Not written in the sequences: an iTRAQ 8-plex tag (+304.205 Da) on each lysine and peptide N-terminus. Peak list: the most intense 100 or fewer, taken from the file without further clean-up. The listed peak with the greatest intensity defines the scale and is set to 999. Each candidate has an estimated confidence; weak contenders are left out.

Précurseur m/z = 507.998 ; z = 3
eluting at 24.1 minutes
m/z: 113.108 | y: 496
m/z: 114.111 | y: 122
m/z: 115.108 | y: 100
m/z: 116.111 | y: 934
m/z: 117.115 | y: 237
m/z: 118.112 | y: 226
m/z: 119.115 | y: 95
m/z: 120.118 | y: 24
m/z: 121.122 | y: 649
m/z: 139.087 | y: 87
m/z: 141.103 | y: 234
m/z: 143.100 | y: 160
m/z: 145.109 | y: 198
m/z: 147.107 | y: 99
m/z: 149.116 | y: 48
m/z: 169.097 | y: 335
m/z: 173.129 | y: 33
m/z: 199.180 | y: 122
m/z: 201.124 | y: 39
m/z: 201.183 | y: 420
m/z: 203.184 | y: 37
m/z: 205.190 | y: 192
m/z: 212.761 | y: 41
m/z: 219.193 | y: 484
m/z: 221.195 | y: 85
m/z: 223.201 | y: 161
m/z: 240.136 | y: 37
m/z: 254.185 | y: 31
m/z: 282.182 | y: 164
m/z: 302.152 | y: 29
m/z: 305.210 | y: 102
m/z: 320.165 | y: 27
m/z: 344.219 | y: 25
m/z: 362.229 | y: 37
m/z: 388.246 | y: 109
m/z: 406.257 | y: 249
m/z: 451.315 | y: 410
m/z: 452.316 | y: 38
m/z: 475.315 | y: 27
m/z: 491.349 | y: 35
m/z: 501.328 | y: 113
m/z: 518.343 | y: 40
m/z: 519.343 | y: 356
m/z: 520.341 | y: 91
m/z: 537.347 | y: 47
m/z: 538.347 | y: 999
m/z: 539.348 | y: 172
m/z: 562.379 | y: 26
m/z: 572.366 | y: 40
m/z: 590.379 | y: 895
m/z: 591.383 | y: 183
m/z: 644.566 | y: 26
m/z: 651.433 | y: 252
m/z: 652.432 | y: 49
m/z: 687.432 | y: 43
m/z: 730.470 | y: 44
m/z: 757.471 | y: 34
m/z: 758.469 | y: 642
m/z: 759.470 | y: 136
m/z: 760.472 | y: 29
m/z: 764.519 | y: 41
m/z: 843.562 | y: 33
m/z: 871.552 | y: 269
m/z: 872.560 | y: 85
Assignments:
ion	m/z
y1	451.32
y2	538.35
y3	651.43
y4	764.52
b1	406.26
b2	519.34
b3	590.38
b4	687.43
b5	758.47
b6	871.55
y2-H2O	520.34
b2-H2O	501.33
b3-H2O	572.37
a2	491.35
a3	562.38
a5	730.47
a6	843.56
internal-AP-CO	141.10
internal-AP	169.10
internal-IS-CO	173.13
internal-IS	201.12
internal-APA	240.14
internal-IAP	282.18
cleaved tag	305.21
tag reporter	113.11
tag reporter	114.11
tag reporter	115.11
tag reporter	116.11
tag reporter	117.12
tag reporter	118.11
tag reporter	119.12
tag reporter	120.12
tag reporter	121.12
y1 iso1	452.32
y2 iso1	539.35
b3 iso1	591.38
y3 iso1	652.43
b5 iso1	759.47
b5 iso2	760.47
b6 iso1	872.56
Proposed sequence: TIAPALISK - secure, 99%
Monoisotopic mass: 1520.9751 Da | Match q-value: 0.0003 | Precursor neutral mass: 1520.972 Da | Residues the ladder does not order: none

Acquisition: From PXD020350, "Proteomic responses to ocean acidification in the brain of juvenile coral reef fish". Sample: Acanthochromis polyacanthus. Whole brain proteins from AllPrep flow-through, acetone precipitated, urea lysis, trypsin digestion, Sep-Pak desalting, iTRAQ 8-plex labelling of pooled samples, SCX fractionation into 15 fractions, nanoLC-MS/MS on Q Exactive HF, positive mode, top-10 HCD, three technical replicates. Experimental condition: material: whole brain; time: juvenile, 5 weeks old; extract: protein, tryptic peptides, SCX fractionated; mixed channels: control and elevated CO2 (short-term, long-term, inter-generational) for sensitive and tolerant parental phenotypes. Enzyme used for proteolysis: trypsin. MS instrument: Q Exactive HF.